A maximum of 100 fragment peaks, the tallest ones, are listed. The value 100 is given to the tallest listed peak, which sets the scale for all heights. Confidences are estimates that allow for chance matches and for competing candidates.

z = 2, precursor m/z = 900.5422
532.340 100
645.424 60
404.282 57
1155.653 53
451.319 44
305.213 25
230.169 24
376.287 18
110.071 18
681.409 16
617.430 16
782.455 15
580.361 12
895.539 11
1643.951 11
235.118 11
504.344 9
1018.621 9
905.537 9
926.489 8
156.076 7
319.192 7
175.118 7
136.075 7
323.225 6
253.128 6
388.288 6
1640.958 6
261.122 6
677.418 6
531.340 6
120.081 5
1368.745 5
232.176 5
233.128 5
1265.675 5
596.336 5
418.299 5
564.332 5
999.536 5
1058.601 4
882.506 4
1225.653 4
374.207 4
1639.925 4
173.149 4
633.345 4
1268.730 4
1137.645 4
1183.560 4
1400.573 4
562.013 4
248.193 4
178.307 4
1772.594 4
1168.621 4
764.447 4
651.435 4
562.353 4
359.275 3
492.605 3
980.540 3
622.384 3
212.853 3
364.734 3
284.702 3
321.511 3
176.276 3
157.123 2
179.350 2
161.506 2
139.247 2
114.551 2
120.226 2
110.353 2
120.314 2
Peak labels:
y1	451.319
y2	580.361
y3	681.409
y4	782.455
y5	895.539
y6	1058.601
y7	1155.653
y8	1268.730
b1	404.282
b2	532.340
b3	645.424
b5	905.537
b6	1018.621
y2-18	562.353
y4-18	764.447
y7-18	1137.645
a1	376.287
a2	504.344
a3	617.430
int PY-28	233.128
int PY	261.122
int IPY	374.207
imm(Y)	136.075
intact tag	305.213
Call: [TMTpro]-VQIPYLTTEK[TMTpro]
Confidence: confident
Mods: a TMTpro tag on the N-terminus and a TMTpro tag on K10
Chemical formula: C71[13C]14H140N14[15N]4O23
Mass error: +0.5 ppm
Matched intensity: 65%
Bond coverage: 9 of 9
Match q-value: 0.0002
Protein's organism: Mus musculus
Precursor neutral mass: 1799.070 Da
Residues whose order the peaks leave open: none

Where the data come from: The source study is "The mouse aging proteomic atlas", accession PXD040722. The biological source of the sample is Mus musculus. Sample details: strain: C57BL/6J; genotype: wild type; mixed in run: ages 6, 15, 24 and 30 months. Proteins were proteolysed with trypsin. Measurements were performed with Orbitrap Fusion Lumos as the instrument.